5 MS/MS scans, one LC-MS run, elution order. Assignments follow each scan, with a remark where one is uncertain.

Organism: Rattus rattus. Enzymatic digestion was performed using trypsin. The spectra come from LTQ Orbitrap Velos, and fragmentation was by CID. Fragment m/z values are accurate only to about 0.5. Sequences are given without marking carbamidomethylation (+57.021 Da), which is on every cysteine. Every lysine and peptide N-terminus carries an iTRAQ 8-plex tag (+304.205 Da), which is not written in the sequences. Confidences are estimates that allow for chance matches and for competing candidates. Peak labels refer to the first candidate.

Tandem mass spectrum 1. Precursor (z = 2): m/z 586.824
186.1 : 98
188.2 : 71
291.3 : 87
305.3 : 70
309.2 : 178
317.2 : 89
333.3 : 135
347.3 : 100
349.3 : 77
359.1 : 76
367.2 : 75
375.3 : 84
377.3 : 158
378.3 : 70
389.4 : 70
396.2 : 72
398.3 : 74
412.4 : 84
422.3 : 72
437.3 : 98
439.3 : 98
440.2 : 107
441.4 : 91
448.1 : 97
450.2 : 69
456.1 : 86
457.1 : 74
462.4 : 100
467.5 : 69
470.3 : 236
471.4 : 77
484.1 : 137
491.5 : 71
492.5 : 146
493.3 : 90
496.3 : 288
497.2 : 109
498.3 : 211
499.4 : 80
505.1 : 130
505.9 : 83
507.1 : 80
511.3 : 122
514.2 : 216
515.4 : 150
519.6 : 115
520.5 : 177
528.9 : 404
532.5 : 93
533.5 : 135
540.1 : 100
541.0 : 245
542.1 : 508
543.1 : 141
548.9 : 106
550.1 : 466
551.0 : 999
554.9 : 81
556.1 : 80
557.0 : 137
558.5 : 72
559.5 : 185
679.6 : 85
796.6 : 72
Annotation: no assignments
Putative peptide: no confident match

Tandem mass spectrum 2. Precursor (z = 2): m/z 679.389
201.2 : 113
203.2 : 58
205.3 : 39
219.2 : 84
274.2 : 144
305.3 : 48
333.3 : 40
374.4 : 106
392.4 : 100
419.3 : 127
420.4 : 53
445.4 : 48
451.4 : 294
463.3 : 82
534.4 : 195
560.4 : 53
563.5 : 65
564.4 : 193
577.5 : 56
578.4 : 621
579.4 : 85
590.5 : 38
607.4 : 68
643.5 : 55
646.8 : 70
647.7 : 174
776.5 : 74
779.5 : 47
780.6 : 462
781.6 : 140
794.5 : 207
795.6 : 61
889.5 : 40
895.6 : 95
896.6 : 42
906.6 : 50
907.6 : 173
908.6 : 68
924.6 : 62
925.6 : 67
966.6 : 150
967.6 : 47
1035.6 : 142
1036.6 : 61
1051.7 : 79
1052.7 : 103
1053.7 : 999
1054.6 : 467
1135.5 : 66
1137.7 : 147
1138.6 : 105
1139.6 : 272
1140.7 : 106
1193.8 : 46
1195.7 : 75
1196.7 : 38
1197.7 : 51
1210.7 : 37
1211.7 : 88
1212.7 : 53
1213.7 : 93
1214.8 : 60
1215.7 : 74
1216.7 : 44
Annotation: 451.4: y1 +K, 564.4: y2 +L, 780.6: y4 +SE, 895.6: y5 +D, 966.6: y6 +A, 392.4: b1 +S, 463.3: b2 +A, 578.4: b3 +D, 794.5: b5 +SE, 907.6: b6 +L, 445.4: b2-H2O, 560.4: b3-H2O, 776.5: b5-H2O, 889.5: b6-H2O, 579.4: b3 M+1, 781.6: y4 M+1, 795.6: b5 M+1, 896.6: y5 M+1, 908.6: b6 M+1, 967.6: y6 M+1
Putative peptide: SADSELK
Estimated confidence: likely
Close rivals: none in contention

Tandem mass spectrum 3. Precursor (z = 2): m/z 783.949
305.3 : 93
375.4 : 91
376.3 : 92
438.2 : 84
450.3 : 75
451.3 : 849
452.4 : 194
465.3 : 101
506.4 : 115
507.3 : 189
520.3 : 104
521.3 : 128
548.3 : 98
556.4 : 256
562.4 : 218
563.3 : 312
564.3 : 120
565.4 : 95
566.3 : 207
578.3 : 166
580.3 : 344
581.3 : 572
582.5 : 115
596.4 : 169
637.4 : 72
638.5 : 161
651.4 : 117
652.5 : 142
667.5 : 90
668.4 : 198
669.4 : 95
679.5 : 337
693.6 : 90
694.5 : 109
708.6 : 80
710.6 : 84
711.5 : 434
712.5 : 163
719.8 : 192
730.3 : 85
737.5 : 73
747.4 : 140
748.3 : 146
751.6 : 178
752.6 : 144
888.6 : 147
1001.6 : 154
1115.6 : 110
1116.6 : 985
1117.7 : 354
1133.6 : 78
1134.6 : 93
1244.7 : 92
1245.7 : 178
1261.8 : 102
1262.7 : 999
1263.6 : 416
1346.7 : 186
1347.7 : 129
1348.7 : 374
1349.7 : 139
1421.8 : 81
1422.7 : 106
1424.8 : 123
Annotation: no assignments
Putative peptide: not identified

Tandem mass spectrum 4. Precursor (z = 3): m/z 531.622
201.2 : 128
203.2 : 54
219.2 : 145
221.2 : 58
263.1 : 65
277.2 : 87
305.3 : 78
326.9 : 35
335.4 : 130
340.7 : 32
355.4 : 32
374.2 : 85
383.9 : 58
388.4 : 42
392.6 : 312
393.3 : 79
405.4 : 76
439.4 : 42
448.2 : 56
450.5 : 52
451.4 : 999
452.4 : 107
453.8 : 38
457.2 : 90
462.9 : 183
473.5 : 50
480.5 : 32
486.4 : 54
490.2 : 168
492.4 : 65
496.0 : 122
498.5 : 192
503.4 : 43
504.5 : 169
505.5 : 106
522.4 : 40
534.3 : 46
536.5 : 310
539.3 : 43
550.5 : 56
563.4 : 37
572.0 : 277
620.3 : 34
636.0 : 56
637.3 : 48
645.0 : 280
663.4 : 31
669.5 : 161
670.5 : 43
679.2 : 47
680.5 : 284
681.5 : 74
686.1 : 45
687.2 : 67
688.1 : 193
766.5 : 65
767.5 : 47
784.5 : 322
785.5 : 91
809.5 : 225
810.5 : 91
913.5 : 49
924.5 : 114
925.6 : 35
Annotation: 451.4: y1 +K, 522.4: y2 +A, 669.5: y3 +M[Oxidation], 335.4: y3++, 392.6: y4++ +N, 924.5: b5, 462.9: b5++, 536.5: b6++ +M[Oxidation], 572.0: b7++ +A, 504.5: y2-H2O, 670.5: y3 M+1, 925.6: b5 M+1
Putative peptide: M[Oxidation]NLMNM[Oxidation]AK
Estimated confidence: long shot
Close rivals: MNLM[Oxidation]NM[Oxidation]AK [long shot]
The site of the modification is ambiguous.

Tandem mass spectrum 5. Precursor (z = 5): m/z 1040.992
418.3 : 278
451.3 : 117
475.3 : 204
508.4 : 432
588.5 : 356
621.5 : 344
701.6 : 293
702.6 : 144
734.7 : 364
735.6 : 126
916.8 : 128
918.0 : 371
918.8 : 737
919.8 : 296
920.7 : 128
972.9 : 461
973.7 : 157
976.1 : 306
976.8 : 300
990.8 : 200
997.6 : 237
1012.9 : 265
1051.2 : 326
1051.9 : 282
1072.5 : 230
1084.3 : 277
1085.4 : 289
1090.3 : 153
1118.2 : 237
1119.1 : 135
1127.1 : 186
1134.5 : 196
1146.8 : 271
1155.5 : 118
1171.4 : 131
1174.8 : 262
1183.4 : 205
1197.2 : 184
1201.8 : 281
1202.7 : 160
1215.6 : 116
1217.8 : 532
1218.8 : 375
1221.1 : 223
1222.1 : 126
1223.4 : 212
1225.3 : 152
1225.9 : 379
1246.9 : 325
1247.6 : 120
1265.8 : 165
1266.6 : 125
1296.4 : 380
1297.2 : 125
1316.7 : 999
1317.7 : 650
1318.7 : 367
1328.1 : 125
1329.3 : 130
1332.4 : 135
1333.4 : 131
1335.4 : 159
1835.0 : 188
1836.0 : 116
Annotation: no assignments
Putative peptide: no peptide assigned